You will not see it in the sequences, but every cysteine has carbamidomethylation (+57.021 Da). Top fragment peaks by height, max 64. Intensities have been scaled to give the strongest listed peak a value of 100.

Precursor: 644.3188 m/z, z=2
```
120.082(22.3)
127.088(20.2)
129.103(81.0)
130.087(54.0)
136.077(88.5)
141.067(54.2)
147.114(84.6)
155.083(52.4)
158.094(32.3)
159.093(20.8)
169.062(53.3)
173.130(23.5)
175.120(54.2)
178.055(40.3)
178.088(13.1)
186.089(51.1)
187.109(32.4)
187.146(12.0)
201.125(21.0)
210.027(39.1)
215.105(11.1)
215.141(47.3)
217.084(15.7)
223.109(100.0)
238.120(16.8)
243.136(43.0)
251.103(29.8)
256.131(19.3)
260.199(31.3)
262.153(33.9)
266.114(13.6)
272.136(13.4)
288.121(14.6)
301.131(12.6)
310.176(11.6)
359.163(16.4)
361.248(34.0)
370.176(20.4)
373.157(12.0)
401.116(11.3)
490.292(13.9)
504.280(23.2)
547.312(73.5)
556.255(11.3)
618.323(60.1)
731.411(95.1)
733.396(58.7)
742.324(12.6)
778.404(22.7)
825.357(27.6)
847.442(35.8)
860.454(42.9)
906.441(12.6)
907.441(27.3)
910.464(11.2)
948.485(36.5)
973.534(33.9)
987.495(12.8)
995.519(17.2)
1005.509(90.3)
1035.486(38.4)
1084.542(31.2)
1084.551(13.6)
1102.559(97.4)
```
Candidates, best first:
* ANPGTNWGETLK, probability 0.99
Modifications: none | Calculated mass: 1286.6255 Da | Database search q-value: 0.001 | From protein: Trinucleotide repeat-containing gene 6C protein (TNRC6C, Q9HCJ0) | Position in protein: 859-870 | Observed mass: 1286.623 Da
Identified fragments:
129.103  y1-H2O
130.087  y1-NH3
147.114  y1
158.094  a2
159.093  imm. W
169.062  b2-NH3
186.089  b2
238.120  PGT-H2O internal
256.131  PGT internal
260.199  y2
266.114  b3-NH3
288.121  GET internal
361.248  y3
370.176  NPGT internal
490.292  y4
547.312  y5
556.255  PGTNW internal
733.396  y6
847.442  y7
948.485  y8
987.495  y9-H2O
1005.509  y9
1084.542  y10-H2O
1102.559  y10

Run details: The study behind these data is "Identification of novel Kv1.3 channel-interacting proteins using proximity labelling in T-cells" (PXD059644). Derived from Homo sapiens. The enzyme used for digestion was trypsin. The instrument was Q Exactive. Processing: isotope clusters collapsed and converted to charge 1; other peaks left as measured.